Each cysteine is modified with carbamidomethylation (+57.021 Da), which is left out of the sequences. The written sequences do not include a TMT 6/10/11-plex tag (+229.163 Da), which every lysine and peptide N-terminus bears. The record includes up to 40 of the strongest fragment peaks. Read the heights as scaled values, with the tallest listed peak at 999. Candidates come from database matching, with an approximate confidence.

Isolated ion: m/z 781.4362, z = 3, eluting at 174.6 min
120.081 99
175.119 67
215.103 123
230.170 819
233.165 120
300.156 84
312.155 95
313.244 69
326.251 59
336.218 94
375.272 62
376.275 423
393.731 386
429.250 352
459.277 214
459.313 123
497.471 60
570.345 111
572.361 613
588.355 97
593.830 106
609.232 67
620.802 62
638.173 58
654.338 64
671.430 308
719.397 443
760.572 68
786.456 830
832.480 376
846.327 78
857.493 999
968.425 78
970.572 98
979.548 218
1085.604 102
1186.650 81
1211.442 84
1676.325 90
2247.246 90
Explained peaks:
mz,ion
376.28,y1
459.28,b3
572.36,b4
671.43,b5
786.46,b6
857.49,b7
970.57,b8
1085.60,b9
1186.65,b10
719.40,y4-CH4SO
832.48,y5-CH4SO
979.55,y6-CH4SO
215.10,int VD
300.16,int DAL
120.08,immonium F
230.17,whole tag
Leading candidate: GATIVDALDTLFIM[Oxidation]EMK
Chance of being right: 60%
Alternatives: GATIVDALDTLFIMEM[Oxidation]K [25%]
The fragments leave the site open.
Observed mass: 2341.287 Da

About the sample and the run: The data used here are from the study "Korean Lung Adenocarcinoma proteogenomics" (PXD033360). Sample species: Homo sapiens. Sample details: material: lung tissue; clinical group: never-smoker lung adenocarcinoma without EGFR or ALK alteration; extract: tryptic peptides, high-pH reversed-phase fraction, global proteome; fraction: 12. Digestion: trypsin. Spectra were recorded on Q Exactive using HCD fragmentation.